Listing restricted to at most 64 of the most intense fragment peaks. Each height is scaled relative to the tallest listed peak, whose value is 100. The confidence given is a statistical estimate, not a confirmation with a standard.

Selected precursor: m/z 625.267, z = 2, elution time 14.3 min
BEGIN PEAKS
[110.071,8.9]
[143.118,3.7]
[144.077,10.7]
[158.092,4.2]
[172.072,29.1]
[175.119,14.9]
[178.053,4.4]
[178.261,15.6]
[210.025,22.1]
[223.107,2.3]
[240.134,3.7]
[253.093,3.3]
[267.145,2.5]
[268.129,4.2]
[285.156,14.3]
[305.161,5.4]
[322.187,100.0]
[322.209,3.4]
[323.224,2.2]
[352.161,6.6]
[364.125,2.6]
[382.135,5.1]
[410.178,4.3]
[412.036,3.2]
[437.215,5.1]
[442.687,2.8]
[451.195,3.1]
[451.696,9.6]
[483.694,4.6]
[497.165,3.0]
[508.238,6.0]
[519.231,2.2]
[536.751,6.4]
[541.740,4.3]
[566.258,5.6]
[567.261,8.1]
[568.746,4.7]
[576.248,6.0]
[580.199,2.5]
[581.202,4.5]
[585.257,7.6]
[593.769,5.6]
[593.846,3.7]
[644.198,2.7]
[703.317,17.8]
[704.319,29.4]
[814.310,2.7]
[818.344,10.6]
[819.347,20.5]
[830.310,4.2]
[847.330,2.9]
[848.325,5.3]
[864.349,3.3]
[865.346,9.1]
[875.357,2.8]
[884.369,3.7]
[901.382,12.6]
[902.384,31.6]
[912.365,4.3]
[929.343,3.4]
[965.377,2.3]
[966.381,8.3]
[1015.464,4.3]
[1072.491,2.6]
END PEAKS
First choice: NGLM[+15.9949]DHEDFR
Assignment confidence: high, 99%
Could also be: none close
PTMs: oxidation on M4
Elemental formula: C51H76N16O19S
Matched intensity: 49%
Protein: Alpha-actinin-2 (Actn2, Q9JI91)
Residues: 770-779
Taxon: Mus musculus
Ions assigned:
- 110.071: immonium H
- 144.077: a2
- 158.092: y1-NH3
- 172.072: b2
- 175.119: y1
- 253.093: internal DH
- 267.145: b3-H2O
- 268.129: b3-NH3
- 285.156: b3
- 305.161: y2-NH3
- 322.187: y2
- 352.161: y5++
- 364.125: internal DHE-H2O
- 382.135: internal DHE
- 437.215: y3
- 497.165: internal DHED
- 566.258: y4
- 703.317: y5
- 818.344: y6
- 864.349: b8-CH4SO
- 901.382: y7-CH4SO
- 965.377: y7

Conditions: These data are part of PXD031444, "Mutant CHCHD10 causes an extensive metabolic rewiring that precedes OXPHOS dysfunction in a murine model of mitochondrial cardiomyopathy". Sample species: Mus musculus. Sample conditions: material: heart. The protease used was trypsin. Precursors were fragmented using HCD; instrument: Orbitrap Fusion Lumos.